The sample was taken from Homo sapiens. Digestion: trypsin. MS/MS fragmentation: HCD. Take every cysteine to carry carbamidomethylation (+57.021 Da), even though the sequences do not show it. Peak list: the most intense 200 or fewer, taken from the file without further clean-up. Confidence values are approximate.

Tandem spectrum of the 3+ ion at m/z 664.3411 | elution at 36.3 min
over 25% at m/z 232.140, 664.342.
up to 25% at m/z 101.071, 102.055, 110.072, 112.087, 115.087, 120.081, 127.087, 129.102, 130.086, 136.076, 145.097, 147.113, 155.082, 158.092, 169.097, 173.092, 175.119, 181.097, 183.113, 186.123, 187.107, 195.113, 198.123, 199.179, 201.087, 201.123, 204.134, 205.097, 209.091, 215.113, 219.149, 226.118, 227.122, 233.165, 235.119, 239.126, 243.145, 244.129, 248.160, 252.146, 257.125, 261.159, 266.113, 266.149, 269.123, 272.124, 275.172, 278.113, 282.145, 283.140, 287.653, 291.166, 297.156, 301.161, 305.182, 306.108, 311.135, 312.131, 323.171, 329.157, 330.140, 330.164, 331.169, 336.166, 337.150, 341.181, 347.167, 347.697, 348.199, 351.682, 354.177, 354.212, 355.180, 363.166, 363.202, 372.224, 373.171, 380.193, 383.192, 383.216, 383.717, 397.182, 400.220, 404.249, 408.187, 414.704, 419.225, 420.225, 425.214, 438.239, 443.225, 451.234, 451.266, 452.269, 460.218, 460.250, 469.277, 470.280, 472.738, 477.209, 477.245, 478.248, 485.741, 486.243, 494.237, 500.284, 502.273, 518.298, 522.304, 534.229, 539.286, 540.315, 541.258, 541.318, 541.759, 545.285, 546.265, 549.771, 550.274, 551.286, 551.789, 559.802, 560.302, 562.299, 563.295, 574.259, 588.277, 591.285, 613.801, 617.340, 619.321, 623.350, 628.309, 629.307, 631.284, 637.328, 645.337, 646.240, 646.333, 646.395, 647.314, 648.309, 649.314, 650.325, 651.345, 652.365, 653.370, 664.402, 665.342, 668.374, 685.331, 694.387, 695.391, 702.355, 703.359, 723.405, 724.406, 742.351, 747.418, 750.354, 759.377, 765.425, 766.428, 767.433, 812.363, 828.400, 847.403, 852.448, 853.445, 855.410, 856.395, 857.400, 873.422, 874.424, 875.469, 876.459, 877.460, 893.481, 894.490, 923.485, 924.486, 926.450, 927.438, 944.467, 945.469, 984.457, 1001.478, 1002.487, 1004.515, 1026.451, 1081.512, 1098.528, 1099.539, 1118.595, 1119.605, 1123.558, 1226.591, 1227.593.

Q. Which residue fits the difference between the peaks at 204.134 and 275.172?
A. Observed 71.038, residue mass 71.037, matched to alanine (A).

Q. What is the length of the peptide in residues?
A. The peptide is 21 residues long.

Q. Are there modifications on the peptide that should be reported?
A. No, none.

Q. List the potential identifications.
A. PQGPPPAGGNPQQPQAPPAGK
ID confidence: 0.99
Other possibilities: none

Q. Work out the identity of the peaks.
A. [(101.071, "Q immonium"), (129.102, "y1-H2O"), (130.086, "y1-NH3"), (147.113, "y1"), (186.123, "y2-H2O"), (187.107, "y2-NH3"), (198.123, "a2"), (204.134, "y2"), (209.091, "b2-NH3"), (226.118, "b2"), (227.122, "b2 M+1"), (266.113, "b3-NH3"), (266.149, "internal-PPA"), (269.123, "internal-GNP"), (275.172, "y3"), (283.140, "b3"), (297.156, "internal-PQA"), (323.171, "internal-PPAG"), (354.177, "internal-PQQ"), (354.212, "y4-H2O"), (355.180, "internal-PQQ M+1"), (363.166, "b4-NH3"), (363.202, "internal-PPPA"), (372.224, "y4"), (380.193, "b4"), (383.216, "y8^2+"), (383.717, "y8^2+ M+1"), (397.182, "internal-GNPQ"), (420.225, "internal-PPPAG"), (425.214, "internal-QPQA"), (460.218, "b5-NH3"), (469.277, "y5"), (470.280, "y5 M+1"), (477.245, "b5"), (478.248, "b5 M+1"), (494.237, "internal-PPAGGN"), (540.315, "y6"), (541.318, "y6 M+1"), (551.286, "y11-NH3^2+"), (551.789, "y11-NH3^2+ M+1"), (559.802, "y11^2+"), (560.302, "y11^2+ M+1"), (562.299, "internal-PQAPPA"), (617.340, "a7"), (628.309, "b7-NH3"), (645.337, "b7"), (650.325, "internal-PQQPQA"), (651.345, "y7-NH3"), (664.342, "parent^3+"), (668.374, "y7"), (685.331, "b8-NH3"), (702.355, "b8"), (703.359, "b8 M+1"), (742.351, "b9-NH3"), (759.377, "b9"), (765.425, "y8"), (766.428, "y8 M+1"), (767.433, "y8 M+2"), (855.410, "b10-H2O"), (856.395, "b10-NH3"), (857.400, "b10-NH3 M+1"), (873.422, "b10"), (874.424, "b10 M+1"), (876.459, "y9-NH3"), (877.460, "y9-NH3 M+1"), (893.481, "y9"), (894.490, "y9 M+1"), (1004.515, "y10-NH3"), (1081.512, "b12-NH3"), (1098.528, "b12"), (1099.539, "b12 M+1"), (1118.595, "y11"), (1119.605, "y11 M+1"), (1226.591, "b13"), (1227.593, "b13 M+1")]